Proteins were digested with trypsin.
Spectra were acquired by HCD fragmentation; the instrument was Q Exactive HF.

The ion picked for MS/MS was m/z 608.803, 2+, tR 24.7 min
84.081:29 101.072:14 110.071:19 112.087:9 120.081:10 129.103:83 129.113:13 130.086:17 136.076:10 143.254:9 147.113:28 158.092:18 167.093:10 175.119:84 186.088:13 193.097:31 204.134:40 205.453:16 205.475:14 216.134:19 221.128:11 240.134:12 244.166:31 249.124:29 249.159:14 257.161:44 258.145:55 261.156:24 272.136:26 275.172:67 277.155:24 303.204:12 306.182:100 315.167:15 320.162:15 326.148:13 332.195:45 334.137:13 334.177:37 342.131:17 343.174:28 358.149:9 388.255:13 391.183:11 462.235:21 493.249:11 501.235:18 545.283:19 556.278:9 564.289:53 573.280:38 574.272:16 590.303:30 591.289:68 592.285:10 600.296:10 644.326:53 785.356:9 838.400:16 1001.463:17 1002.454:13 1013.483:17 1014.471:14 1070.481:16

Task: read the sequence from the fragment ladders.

With m/z 608.803 and charge 2+, the precursor has a neutral mass of 1215.591 Da.

y ladder, starting at 19.018 for water plus a proton, read from the C-terminus:
y1 147.113: +128.095 = K
y2 204.134: +57.021 = G
y3 303.204: +99.070 = V
y 644.326: +341.122 = a gap, not read here
y 838.400: +194.074 = H(+57.02)
y 1001.463: +163.063 = Y
The last y ion falls 215.14 short of MH+, which corresponds to possibly K + S (order not shown)

b series, read from the N-terminus, beginning at a proton (1.007):
b2 216.134: +215.127 = possibly K + S (order not shown)
b 573.280: +357.146 = a gap, not read here
b 785.356: +212.076 = possibly D + P (order not shown)
b 1013.483: +228.127 = possibly D + L/I, or E + V (order not shown)
The whole peptide (MH+ - H2O) lies 185.11 above the last b ion, matching possibly G + K (order not shown)

Joining the ladders at b 785.356 and y 303.204: 129.05 = E

What the steps support is {215.127}YH(cam){212.076}EVGK; they leave the rest open.

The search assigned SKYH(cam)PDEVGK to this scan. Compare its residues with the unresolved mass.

Gap 215.127 -> SK (215.127)
Gap 212.076 -> PD (212.080)
Whole peptide: calculated 1215.588 Da, measured 1215.591.

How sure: highly likely, 90%
What each peak is: 129.10 y1-H2O | 644.33 y6 | 204.13 y2 | 573.28 b4 | 84.08 K-NH3 immonium | 147.11 y1 | 110.07 H immonium | 216.13 b2 | 545.28 a4 | 501.24 y8^2 | 1013.48 b8 | 130.09 y1-NH3 | 342.13 internal-PDE | 1001.46 y8 | 1070.48 b9 | 838.40 y7 | 303.20 y3 | 136.08 Y immonium | 600.30 precursor-NH3^2 | 556.28 y9-H2O^2 | 785.36 b6